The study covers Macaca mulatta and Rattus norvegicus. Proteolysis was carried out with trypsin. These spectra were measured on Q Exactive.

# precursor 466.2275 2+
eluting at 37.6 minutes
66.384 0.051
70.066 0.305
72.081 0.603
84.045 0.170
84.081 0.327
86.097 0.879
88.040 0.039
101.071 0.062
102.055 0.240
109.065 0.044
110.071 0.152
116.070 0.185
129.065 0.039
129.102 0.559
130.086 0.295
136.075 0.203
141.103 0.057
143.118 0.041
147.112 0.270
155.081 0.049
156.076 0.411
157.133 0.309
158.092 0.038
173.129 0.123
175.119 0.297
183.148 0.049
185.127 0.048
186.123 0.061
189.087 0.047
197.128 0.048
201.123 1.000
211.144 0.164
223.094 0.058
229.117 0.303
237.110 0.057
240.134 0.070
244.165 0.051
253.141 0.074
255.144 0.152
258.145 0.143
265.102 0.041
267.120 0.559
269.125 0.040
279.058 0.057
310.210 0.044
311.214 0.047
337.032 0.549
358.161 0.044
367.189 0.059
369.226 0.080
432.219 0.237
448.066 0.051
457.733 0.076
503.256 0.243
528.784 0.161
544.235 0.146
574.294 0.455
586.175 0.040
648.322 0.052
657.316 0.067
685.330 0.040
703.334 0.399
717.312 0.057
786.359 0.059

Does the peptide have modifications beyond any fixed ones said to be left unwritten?
Nope.

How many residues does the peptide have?
The peptide is 9 residues long.

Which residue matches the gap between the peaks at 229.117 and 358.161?
The spacing comes out at 129.044. That corresponds to glutamate (E), residue mass 129.043.

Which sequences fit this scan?
DLEAAGAER, 0.99

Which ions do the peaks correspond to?
a2+ (201.123), immonium L/I (86.097), y6+ (574.294), y7+ (703.334), b2+ (229.117), y1+ (175.119), y5+ (503.256), immonium E (102.055), y4+ (432.219), immonium E-H2O (84.045), b3+ (358.161), y7-H2O+ (685.330), a1+ (88.040), y1-NH3+ (158.092)

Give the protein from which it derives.
G protein-regulated inducer of neurite outgrowth 1 (GPRIN1, H9FPJ5, Macaca mulatta), residues 768 to 776.

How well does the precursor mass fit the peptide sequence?
Calculated m/z: 466.2276; error: -0.2 ppm.

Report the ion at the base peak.
At m/z 201.123: a2+, corresponding to the first 2 residues (DL), charge 1+, minus CO.

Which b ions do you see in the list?
b2 and b3.